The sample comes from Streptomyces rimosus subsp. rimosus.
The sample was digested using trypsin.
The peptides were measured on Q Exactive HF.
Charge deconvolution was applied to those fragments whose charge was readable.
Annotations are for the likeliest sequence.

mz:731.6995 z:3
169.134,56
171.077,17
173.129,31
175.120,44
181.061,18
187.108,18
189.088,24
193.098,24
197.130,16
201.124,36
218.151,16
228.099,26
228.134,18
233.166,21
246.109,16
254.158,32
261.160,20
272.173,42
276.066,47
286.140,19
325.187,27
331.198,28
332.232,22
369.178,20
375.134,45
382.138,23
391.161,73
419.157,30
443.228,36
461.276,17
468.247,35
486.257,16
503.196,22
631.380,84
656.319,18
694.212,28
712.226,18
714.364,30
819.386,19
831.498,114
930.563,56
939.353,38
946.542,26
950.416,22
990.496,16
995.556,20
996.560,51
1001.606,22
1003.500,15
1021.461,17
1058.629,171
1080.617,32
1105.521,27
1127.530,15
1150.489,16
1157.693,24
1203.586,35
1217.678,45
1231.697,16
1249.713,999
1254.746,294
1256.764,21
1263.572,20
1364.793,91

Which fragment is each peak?
332.23	y_3 +GKK
461.28	y_4 +E
631.38	y_6 +GL
831.50	y_8 +TV
930.56	y_9 +V
1001.61	y_10 +A
1058.63	y_11 +G
1157.69	y_12 +V
1254.75	y_13 +P
712.23	b_6
939.35	b_8 +VQ
1364.79	y_14-H2O
419.16	b_4-H2O
694.21	b_6-H2O
189.09	a_2
246.11	a_3
228.13	internal VGA
325.19	internal VQP
375.13	internal C[+57.0215]DV
503.20	internal C[+57.0215]DVQ

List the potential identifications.
ESGYC[+57.0215]DVQPVGAVTVGLEGKK [near certain, 99%]